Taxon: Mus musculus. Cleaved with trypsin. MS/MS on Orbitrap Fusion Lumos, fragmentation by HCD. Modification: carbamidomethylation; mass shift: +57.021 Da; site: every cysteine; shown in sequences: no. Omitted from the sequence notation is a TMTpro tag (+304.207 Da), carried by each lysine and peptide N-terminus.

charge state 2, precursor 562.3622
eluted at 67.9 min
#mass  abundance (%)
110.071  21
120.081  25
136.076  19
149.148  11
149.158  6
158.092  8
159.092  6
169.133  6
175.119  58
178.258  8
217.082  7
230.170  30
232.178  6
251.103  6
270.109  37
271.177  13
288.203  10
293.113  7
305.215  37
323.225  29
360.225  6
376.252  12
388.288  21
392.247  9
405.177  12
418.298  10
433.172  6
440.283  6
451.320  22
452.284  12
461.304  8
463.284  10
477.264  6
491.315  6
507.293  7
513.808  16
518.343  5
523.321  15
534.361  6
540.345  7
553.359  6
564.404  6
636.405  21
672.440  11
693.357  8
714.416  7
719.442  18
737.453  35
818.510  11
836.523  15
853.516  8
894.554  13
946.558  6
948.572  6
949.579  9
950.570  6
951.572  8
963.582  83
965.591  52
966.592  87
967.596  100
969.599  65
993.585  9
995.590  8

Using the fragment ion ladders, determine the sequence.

For the precursor at m/z 562.3622 in charge state 2+, the neutral mass is 1122.710 Da.

y series | from C-terminus | start H2O + H+ (19.018):
y1 175.119: +156.101 = R
y2 288.203: +113.084 = L/I
y? 672.440: +384.237 = an open gap
Step from the last y ion to MH+: 451.28 = F with the terminal +304.21

For the b series, read from the N-terminus and start from a proton (1.007):
b1 452.284: +451.277 = F with the terminal +304.21
b2 523.321: +71.037 = A
b3 636.405: +113.084 = L/I
b4 737.453: +101.048 = T
b5 836.523: +99.070 = V
Whole peptide (MH+, less water) minus the last b ion: 269.18 = a gap that could be L/I + R

The spectrum is assigned to FALTVIR, calculated mass 1122.709 Da. The masses do not tell L from I, so that choice is not read from the ladders.

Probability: 99%
Fragment annotation: 120.081 -> immonium F, 158.092 -> y1-NH3, 175.119 -> y1, 271.177 -> y2-NH3, 288.203 -> y2, 305.215 -> whole tag, 452.284 -> b1, 523.321 -> b2, 553.359 -> precursor-H2O(2+), 636.405 -> b3, 672.440 -> y6, 719.442 -> b4-H2O, 737.453 -> b4, 818.510 -> b5-H2O, 836.523 -> b5